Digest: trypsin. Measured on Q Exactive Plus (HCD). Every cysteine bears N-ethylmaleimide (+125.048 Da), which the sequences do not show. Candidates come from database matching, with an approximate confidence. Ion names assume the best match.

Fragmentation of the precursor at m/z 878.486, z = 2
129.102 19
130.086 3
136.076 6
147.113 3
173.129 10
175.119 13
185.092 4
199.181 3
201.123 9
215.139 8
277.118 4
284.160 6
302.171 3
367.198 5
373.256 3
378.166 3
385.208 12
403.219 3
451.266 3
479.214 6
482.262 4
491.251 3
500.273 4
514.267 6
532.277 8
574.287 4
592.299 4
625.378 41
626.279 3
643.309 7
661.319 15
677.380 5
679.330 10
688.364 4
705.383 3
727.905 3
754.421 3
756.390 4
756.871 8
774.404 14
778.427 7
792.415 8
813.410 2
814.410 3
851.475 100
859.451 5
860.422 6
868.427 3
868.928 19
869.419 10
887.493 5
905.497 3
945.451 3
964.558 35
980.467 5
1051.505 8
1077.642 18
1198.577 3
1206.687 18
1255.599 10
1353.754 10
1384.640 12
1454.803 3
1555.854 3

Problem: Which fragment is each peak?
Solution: y1 (175.119); y5 (625.378); y6 (754.421); y7 (851.475); y8 (964.558); y9 (1077.642); y10 (1206.687); y11 (1353.754); y11++ (677.380); y12 (1454.803); y12++ (727.905); y13 (1555.854); y13++ (778.427); b2 (201.123); b3 (302.171); b4 (403.219); b6 (679.330); b7 (792.415); b8 (905.497); b3-H2O (284.160); b4-H2O (385.208); b5-H2O (532.277); b6-H2O (661.319); b7-H2O (774.404); b8-H2O (887.493); a2 (173.129); int. IT (215.139); int. FE (277.118); int. TFE (378.166); int. PPQK (451.266); int. TTFE (479.214); int. TFEI (491.251)

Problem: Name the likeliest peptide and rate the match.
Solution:
1. SITTFEILPEPPQKR, 99%

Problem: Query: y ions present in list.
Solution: y1, y5, y6, y7, y8, y9, y10, y11, y12 and y13.

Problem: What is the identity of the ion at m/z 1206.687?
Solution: The annotation at m/z 1206.687 is y10, which stands for the last 10 residues (EILPEPPQKR), charge 1+.

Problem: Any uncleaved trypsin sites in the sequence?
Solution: Missed sites: 1, after K14.

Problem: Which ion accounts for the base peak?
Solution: Peak m/z 851.475 -> y7: the last 7 residues (PEPPQKR), charge 1+.